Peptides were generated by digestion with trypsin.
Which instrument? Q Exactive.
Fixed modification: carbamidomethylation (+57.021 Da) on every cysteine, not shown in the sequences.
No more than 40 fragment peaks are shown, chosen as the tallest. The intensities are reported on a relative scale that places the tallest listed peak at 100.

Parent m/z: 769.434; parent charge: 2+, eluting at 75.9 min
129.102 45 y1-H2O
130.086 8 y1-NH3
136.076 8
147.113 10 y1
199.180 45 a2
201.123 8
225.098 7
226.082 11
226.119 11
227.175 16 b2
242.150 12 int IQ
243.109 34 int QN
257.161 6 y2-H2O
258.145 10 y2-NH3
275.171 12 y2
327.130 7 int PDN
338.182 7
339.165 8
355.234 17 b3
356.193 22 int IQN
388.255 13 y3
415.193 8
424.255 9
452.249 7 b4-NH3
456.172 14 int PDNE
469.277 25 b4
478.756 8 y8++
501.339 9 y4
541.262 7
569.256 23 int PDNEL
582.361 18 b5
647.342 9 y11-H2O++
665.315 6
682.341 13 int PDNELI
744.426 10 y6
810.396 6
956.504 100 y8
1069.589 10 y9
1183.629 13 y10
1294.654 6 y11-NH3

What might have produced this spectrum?
#1 IIQNLPDNELIQK (0.99)

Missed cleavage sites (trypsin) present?
No missed sites.

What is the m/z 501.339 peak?
m/z: 501.339 | Ion: y4 | Description: the last 4 residues (LIQK), charge 1+

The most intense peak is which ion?
m/z 956.504 corresponds to y8, i.e. the last 8 residues (PDNELIQK), charge 1+.